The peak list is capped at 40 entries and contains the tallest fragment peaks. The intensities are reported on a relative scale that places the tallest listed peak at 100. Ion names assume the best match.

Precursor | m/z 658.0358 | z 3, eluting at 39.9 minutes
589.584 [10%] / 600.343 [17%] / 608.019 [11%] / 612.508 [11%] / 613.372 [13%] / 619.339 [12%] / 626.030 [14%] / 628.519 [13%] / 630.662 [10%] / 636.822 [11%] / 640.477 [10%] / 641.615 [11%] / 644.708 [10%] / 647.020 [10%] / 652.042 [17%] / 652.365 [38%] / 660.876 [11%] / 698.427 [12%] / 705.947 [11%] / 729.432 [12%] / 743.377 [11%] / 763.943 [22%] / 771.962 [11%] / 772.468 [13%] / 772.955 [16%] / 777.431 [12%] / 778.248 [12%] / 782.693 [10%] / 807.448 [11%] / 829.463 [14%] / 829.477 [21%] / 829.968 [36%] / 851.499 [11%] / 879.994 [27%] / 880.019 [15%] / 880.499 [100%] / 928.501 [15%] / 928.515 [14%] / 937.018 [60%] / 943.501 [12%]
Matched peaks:
652.042	precursor-H2O+++
652.365	precursor-NH3+++
698.427	y12++
771.962	y13++
772.468	y13++ M+1
829.463	y14++
879.994	y15++
928.501	y16-NH3++
937.018	y16++
Potential peptides:
1. VNTDFAFSLYKKLALKN - 90%
Modifications: none | Mass error: +1.3 ppm | Matched intensity: 29% | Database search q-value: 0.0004 | From protein: Serine protease inhibitor A3K (Serpina3k, P07759)

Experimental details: The analysed material came from Mus musculus. The sample: material: liver; extract: endogenous peptide extract. Protease treatment was omitted before the peptides were measured. MS/MS acquired on timsTOF HT.